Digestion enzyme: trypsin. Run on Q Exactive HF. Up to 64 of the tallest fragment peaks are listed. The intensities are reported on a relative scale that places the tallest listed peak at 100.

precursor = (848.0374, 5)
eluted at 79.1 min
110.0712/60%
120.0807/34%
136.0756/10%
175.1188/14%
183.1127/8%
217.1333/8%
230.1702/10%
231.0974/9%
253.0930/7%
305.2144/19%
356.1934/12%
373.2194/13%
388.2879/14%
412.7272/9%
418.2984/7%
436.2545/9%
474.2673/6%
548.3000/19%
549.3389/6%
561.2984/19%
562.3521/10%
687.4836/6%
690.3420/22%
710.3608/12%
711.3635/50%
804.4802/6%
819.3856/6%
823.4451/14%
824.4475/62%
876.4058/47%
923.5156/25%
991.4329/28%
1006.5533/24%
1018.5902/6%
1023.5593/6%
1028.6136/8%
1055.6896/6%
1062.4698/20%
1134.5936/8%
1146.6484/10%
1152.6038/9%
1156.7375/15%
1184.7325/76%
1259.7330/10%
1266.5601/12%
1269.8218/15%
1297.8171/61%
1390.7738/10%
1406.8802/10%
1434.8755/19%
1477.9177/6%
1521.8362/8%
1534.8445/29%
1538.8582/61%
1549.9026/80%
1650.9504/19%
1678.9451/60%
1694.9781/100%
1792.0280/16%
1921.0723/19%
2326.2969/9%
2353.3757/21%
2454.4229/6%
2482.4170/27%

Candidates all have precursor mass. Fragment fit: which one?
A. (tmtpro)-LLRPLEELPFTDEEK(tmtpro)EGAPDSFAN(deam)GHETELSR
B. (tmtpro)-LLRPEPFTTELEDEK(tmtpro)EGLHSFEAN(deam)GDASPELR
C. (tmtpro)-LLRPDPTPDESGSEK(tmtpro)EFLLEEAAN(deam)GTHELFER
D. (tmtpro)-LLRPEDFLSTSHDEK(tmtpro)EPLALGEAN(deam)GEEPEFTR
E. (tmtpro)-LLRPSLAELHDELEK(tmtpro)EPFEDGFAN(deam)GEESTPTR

Choice E ((tmtpro)-LLRPSLAELHDELEK(tmtpro)EPFEDGFAN(deam)GEESTPTR). The counts of b and y ions that match are 3 for A, 4 for B, 4 for C, 4 for D and 22 for E.

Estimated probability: 0.99
Ions assigned:
ion	m/z
b11	1549.9026
b8	1184.7325
b9	1297.8171
b12	1678.9451
imm. H	110.0712
y8	876.4058
imm. F	120.0807
y9	991.4329
b16	2482.4170
y6	690.3420
b15	2353.3757
y10	1062.4698
tag ion	305.2144
b10	1434.8755
a12	1650.9504
y5	561.2984
b14	1921.0723
b13	1792.0280
a9	1269.8218
a8	1156.7375
y1	175.1188
y3	373.2194
y3-NH3	356.1934
y12	1266.5601
internal-EK(tmtpro)	562.3521
a10	1406.8802
b1	418.2984
internal-HD	253.0930
b3	687.4836
y7	819.3856
internal-ELEK(tmtpro)	804.4802
b7	1055.6896
y4	474.2673
a16	2454.4229